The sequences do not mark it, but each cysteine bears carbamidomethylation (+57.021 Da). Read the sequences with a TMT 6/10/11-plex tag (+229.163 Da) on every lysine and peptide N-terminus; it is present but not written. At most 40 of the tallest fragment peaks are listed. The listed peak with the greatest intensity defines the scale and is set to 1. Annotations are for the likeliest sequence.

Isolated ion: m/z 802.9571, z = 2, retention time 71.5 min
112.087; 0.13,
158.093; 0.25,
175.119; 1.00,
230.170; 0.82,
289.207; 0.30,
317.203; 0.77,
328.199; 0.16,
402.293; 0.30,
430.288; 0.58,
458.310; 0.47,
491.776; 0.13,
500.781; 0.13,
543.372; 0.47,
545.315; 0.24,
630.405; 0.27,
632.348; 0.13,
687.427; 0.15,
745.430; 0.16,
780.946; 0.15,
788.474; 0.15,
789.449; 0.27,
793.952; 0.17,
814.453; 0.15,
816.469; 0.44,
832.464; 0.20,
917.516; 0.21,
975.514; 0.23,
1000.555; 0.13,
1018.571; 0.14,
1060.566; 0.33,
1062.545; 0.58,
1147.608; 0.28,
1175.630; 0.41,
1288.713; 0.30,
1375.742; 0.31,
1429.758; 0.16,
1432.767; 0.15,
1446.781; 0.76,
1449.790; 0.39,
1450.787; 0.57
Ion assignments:
- immonium R-NH3, 112.087
- y1-NH3, 158.093
- y1, 175.119
- whole tag, 230.170
- a1, 289.207
- b1, 317.203
- y3-NH3, 328.199
- a2, 402.293
- b2, 430.288
- y4, 458.310
- b3, 543.372
- b4, 630.405
- b5, 687.427
- a6, 788.474
- y7, 789.449
- prec-H2O^2, 793.952
- b6, 816.469
- b7, 917.516
- y9, 975.514
- b8-H2O, 1000.555
- b8, 1018.571
- y10, 1062.545
- b9, 1147.608
- y11, 1175.630
- y12, 1288.713
Proposed sequence: SLLSGETTELGLR (0.99)
Chemical formula: C66[13C]4H122N17[15N]O24 | Calculated mass: 1603.8984 Da | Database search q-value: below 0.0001 | Protein: Complex I assembly factor Egm, mitochondrial (Egm, Q5U117) | Taxon: Drosophila melanogaster | Residues whose order the peaks leave open: L10-L12

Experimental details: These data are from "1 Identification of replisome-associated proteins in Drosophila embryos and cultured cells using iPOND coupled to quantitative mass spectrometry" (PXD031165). Organism of origin: Drosophila melanogaster. Experimental condition: extract: iPOND streptavidin pull-down of EdU-labelled nascent chromatin; multiplexed conditions: EdU pulse and thymidine chase replicates. Proteins were subjected to digestion with trypsin. Peptide fragmentation: HCD.